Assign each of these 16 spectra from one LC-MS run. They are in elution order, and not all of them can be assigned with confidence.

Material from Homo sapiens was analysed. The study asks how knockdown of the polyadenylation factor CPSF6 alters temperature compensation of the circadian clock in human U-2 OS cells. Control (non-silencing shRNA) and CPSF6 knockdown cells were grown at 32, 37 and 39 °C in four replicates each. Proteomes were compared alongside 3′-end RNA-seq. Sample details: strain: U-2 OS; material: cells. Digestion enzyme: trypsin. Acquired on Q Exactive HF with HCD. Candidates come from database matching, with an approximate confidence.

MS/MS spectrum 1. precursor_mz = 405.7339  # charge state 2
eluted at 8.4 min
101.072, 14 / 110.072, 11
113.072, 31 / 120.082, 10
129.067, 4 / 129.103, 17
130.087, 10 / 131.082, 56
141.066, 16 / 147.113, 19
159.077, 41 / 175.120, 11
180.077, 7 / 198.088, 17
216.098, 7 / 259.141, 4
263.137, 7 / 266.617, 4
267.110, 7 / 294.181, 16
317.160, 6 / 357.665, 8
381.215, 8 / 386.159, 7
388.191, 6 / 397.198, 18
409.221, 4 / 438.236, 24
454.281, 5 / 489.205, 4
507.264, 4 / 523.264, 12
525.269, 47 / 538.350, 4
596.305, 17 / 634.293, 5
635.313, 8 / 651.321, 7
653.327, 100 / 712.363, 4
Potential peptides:
  GSQHLIR - highly likely, 90%
Fragment assignments: 101.07: imm(Q), 110.07: imm(H), 175.12: y1, 523.26: b5, 538.35: y4

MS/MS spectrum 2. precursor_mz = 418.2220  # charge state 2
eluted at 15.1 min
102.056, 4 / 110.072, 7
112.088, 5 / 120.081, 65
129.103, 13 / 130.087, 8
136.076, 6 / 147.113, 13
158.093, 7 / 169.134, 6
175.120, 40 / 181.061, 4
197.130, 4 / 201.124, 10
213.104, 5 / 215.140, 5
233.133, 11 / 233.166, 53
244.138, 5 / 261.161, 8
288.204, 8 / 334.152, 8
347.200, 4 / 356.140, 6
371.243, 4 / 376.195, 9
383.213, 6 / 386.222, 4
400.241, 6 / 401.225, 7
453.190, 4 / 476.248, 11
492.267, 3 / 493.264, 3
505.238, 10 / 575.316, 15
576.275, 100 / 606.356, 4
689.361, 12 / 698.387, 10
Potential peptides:
  M[Oxidation]LVEATR - almost certain, 99%
Fragment assignments: 102.06: imm(E), 112.09: imm(R-NH3), 158.09: y1-NH3, 175.12: y1, 197.13: b2-CH4SO, 233.13: a2, 347.20: y3, 386.22: precursor-CH4SO++, 476.25: y4, 575.32: y5

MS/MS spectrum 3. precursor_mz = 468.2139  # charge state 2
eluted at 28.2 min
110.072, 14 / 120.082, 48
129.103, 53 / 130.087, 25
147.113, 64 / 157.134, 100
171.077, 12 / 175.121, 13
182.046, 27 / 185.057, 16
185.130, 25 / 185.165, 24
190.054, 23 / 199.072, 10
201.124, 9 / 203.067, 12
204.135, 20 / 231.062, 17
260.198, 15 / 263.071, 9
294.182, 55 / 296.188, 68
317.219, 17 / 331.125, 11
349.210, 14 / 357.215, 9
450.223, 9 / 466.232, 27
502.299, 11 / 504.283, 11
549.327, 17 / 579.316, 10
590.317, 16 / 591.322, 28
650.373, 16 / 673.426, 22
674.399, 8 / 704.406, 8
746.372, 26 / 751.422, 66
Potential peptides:
  [Acetyl]-M[Oxidation]EDEVVR - highly likely, 90%
Fragment assignments: 175.12: y1, 190.05: b1, 502.30: y4, 746.37: y6

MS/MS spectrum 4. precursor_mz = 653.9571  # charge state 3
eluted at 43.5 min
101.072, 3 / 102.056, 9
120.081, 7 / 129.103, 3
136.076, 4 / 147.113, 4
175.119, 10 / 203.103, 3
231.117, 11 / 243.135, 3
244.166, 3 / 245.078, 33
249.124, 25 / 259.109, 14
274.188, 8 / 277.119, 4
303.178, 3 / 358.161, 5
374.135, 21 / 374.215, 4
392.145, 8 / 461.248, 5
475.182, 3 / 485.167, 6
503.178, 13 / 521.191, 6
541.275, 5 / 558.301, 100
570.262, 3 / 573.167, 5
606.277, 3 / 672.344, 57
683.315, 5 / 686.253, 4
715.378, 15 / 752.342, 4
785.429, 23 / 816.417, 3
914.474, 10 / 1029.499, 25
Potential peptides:
  M[Oxidation]M[Oxidation]DYLQGSGETPQTDVR - highly likely, 90%
Fragment assignments: 101.07: imm(Q), 102.06: imm(E), 136.08: imm(Y), 175.12: y1, 274.19: y2, 573.17: b4, 686.25: b5, 715.38: y6, 816.42: y7
Probable second peptide in the scan: EFDELNPSAQR [z=2] - 277.12: b2, 303.18: y2, 374.22: y3, 392.15: b3, 461.25: y4, 521.19: b4, 558.30: y5, 672.34: y6, 785.43: y7, 914.47: y8, 1029.50: y9

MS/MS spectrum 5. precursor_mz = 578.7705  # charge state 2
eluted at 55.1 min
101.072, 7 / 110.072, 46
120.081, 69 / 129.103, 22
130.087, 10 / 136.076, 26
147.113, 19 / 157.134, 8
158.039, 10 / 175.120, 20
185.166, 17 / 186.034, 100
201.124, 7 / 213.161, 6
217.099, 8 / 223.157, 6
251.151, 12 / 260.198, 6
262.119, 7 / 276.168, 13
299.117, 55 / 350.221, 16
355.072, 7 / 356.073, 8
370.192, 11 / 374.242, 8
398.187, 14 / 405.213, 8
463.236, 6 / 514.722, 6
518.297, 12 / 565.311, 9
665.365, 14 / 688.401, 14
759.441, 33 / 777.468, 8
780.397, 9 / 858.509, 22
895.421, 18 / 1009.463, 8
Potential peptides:
  FNDDFIETR - almost certain, 99%
Fragment assignments: 120.08: imm(F), 175.12: y1, 262.12: b2, 276.17: y2, 405.21: y3, 518.30: y4, 665.37: y5, 780.40: y6, 895.42: y7, 1009.46: y8

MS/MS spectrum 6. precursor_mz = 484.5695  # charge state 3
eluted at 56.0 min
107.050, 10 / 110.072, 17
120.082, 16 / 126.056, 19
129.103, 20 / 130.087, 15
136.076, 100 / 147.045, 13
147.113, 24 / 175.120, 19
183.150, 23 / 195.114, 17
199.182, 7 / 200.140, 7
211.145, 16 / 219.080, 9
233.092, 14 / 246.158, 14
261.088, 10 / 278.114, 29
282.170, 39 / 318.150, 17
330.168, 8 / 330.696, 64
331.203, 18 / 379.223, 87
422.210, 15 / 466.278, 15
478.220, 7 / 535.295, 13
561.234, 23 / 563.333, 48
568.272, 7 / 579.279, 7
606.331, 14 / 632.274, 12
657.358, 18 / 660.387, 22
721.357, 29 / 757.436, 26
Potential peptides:
  M[Oxidation]AVQDAVDALM[Oxidation]QK - almost certain, 99%
Fragment assignments: 129.10: y1-H2O, 130.09: y1-NH3, 147.11: y1, 219.08: b2, 318.15: b3, 422.21: y3, 535.30: y4, 561.23: b5, 568.27: b6-CH4SO, 606.33: y5, 632.27: b6, 657.36: y6-CH4SO, 721.36: y6

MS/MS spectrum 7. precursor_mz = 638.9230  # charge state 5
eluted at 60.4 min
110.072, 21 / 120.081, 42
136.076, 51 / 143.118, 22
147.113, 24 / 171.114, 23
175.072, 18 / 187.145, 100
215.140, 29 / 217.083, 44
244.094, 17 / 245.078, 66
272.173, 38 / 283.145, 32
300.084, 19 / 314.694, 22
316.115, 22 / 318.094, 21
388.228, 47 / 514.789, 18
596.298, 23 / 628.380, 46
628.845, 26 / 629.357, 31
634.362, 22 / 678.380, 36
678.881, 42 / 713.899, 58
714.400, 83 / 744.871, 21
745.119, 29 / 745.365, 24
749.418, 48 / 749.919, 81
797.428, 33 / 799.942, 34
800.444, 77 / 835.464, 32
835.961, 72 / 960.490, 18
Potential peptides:
  TIPELSVRPSELEDGHTALNTHSVSPM[Oxidation]EK - about even, 60%
Fragment assignments: 110.07: imm(H), 147.11: y1, 187.15: a2, 215.14: b2
Probable second peptide in the scan: DSDYYNM[Oxidation]LLK [z=2] - 318.09: b3, 634.36: y5, 797.43: y6, 960.49: y7

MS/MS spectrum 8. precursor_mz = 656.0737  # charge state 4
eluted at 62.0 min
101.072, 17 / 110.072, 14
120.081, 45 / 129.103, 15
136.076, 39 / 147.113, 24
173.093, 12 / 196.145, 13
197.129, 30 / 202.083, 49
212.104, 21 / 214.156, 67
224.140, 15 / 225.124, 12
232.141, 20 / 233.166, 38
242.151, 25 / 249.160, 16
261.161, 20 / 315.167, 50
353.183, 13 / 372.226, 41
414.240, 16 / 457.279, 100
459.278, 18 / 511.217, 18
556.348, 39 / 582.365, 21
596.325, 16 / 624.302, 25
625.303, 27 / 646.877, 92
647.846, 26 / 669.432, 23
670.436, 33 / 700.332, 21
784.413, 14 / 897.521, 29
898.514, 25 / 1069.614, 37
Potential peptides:
  LFYLSGM[Oxidation]VHGEYQNQEIHNLGR - about even, 60%
Fragment assignments: 101.07: imm(Q), 110.07: imm(H), 120.08: imm(F), 136.08: imm(Y), 232.14: y2, 233.17: a2, 261.16: b2, 596.33: y5

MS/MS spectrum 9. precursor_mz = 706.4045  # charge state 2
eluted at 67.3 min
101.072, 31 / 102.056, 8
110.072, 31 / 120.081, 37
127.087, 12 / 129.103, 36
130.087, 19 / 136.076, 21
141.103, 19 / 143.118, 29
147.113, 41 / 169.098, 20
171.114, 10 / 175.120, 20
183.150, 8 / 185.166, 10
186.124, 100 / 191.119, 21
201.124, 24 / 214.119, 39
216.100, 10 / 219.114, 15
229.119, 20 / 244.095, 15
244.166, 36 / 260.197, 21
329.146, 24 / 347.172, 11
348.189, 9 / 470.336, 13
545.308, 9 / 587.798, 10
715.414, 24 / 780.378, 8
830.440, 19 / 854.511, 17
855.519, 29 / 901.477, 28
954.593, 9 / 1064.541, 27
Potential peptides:
  NEFTITHVLIPK - highly likely, 90%
Fragment assignments: 102.06: imm(E), 110.07: imm(H), 120.08: imm(F), 129.10: y1-H2O, 130.09: y1-NH3, 147.11: y1, 216.10: a2, 244.10: b2, 244.17: y2, 470.34: y4
Probable second peptide in the scan: AFQYADGLEQLR [z=2] - 175.12: y1, 219.11: b2, 347.17: b3, 545.31: y4, 715.41: y6, 830.44: y7, 901.48: y8, 1064.54: y9

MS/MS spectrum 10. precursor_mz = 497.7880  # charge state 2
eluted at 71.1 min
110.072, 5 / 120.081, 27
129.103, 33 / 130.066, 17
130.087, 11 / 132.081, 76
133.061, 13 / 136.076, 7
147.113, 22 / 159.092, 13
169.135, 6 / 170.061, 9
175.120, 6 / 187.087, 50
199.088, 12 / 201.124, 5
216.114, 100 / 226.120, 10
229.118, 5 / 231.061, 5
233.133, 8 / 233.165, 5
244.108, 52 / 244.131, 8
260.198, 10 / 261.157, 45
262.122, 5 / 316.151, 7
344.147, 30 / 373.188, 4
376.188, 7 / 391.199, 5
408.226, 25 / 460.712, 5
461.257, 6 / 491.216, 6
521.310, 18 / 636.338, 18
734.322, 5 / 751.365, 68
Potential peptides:
  M[Oxidation]LEVFVLK - highly likely, 90%
Fragment assignments: 120.08: imm(F), 129.10: y1-H2O, 130.09: y1-NH3, 147.11: y1, 233.13: a2, 260.20: y2

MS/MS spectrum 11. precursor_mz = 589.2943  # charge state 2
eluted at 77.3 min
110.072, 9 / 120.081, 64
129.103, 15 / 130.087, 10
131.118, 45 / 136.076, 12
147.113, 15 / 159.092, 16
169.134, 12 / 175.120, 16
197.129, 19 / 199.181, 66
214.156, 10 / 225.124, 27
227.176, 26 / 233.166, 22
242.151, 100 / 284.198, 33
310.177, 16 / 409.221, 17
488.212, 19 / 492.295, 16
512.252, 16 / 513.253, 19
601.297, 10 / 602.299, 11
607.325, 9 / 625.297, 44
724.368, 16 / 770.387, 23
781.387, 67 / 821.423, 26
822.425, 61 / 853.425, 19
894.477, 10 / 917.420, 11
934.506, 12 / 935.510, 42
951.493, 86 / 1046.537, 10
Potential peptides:
  FLM[Oxidation]YDLGFR - almost certain, 99%
Fragment assignments: 120.08: imm(F), 136.08: imm(Y), 175.12: y1, 233.17: a2, 492.30: y4, 607.33: y5, 770.39: y6, 853.43: y7-CH4SO, 917.42: y7

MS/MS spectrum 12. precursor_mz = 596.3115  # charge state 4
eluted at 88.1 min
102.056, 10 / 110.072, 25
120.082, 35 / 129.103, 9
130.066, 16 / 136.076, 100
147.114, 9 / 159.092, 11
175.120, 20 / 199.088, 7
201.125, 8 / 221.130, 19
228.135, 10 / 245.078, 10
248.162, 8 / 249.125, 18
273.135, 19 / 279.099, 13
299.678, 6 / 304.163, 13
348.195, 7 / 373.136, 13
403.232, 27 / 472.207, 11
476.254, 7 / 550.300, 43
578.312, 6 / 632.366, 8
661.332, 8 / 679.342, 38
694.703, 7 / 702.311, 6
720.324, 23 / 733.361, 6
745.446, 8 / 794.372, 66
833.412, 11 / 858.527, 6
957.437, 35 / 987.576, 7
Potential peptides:
  NWVYSHDGVSLHELLAAELTK - highly likely, 90%
Fragment assignments: 102.06: imm(E), 110.07: imm(H), 129.10: y1-H2O, 136.08: imm(Y), 147.11: y1, 159.09: imm(W), 248.16: y2, 273.14: a2, 578.31: y16+++, 632.37: y6, 694.70: y19+++, 745.45: y7, 858.53: y8, 987.58: y9

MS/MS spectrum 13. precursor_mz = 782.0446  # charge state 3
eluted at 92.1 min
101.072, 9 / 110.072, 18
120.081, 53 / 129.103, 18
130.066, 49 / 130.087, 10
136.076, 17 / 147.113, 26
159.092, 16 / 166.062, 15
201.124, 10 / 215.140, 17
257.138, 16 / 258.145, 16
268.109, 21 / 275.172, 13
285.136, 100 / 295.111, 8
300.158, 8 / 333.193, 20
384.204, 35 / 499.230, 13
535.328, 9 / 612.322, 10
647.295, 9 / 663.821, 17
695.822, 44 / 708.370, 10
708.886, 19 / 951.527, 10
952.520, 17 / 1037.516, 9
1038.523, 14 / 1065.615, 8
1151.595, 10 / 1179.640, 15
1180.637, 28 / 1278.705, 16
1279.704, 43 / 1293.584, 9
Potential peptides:
  FM[Oxidation]VQTIFAPPNTSDM[Oxidation]EAVWK - highly likely, 90%
Fragment assignments: 101.07: imm(Q), 120.08: imm(F), 129.10: y1-H2O, 130.09: y1-NH3, 147.11: y1, 159.09: imm(W), 295.11: b2, 300.16: int. EAV, 333.19: y2, 647.30: y11++, 663.82: y12-CH4SO++, 695.82: y12++, 1293.58: y11
Probable second peptide in the scan: FHVDISLTDFIQK [z=2] - 275.17: y2, 285.14: b2, 384.20: b3, 499.23: b4, 535.33: y4, 1278.71: y11

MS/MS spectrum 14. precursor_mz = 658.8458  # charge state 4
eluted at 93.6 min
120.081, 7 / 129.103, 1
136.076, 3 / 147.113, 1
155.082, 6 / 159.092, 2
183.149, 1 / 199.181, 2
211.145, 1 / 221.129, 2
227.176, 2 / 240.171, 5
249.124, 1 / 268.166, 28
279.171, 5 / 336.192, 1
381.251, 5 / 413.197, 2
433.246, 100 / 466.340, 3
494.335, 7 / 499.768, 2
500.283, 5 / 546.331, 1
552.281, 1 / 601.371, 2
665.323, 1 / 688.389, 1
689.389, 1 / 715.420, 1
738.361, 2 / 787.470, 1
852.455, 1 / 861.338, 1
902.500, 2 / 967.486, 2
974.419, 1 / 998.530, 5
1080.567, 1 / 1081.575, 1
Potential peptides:
  THALEWPSLTAQWLPDVTRPEGK - about even, 60%
Fragment assignments: 129.10: y1-H2O, 147.11: y1, 159.09: imm(W), 499.77: y9++, 552.28: b5, 738.36: b6, 998.53: y9

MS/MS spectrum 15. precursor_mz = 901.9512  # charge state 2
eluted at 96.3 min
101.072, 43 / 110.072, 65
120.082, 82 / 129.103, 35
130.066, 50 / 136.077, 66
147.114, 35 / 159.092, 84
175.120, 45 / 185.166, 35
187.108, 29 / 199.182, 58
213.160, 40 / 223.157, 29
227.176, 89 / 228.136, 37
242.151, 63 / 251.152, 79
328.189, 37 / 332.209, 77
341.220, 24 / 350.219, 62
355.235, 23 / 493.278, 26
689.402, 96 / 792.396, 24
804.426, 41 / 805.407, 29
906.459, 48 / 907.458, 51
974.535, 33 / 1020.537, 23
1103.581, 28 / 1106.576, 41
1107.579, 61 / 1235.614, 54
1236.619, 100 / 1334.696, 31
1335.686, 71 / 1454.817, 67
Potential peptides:
  WDQQYVIQLTSM[Oxidation]FK - about even, 55%
Fragment assignments: 101.07: imm(Q), 120.08: imm(F), 129.10: y1-H2O, 136.08: imm(Y), 147.11: y1, 159.09: imm(W)

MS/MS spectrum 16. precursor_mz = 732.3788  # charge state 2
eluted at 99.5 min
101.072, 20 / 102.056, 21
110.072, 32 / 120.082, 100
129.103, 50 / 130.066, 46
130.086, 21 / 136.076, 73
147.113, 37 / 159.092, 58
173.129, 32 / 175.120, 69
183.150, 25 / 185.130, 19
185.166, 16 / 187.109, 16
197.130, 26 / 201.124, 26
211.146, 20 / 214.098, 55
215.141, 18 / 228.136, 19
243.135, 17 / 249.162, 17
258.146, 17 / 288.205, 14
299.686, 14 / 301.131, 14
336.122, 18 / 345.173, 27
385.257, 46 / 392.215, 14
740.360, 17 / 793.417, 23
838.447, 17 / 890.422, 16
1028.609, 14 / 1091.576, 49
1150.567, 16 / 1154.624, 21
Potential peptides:
  WWGGAIEEFIQK - highly likely, 90%
Fragment assignments: 101.07: imm(Q), 102.06: imm(E), 120.08: imm(F), 129.10: y1-H2O, 130.09: y1-NH3, 147.11: y1, 159.09: imm(W), 258.15: y2-NH3, 301.13: int. WGG, 345.17: a2, 793.42: y6, 1091.58: y10